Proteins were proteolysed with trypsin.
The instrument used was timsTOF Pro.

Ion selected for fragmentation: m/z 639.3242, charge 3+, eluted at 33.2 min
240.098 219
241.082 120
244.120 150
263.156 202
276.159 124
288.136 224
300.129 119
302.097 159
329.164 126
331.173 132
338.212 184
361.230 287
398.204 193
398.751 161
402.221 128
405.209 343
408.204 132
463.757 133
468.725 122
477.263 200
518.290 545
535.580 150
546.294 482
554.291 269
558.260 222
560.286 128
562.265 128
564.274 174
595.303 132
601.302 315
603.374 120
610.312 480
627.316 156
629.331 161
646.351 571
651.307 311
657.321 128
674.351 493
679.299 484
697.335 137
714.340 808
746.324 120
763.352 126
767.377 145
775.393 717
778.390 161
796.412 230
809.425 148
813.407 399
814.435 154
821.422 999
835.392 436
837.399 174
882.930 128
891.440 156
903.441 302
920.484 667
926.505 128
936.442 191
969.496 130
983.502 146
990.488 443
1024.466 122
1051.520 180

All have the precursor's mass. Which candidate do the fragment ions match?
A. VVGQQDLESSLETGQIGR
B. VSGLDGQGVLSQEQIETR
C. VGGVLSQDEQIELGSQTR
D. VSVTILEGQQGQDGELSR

VSGLDGQGVLSQEQIETR, listed as B.

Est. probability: 90%
Annotation: 405.209: y3, 518.290: y4, 629.331: y5-NH3, 646.351: y5, 657.321: b7, 714.340: b8, 775.393: y6, 813.407: b9, 903.441: y7, 926.505: b10, 990.488: y8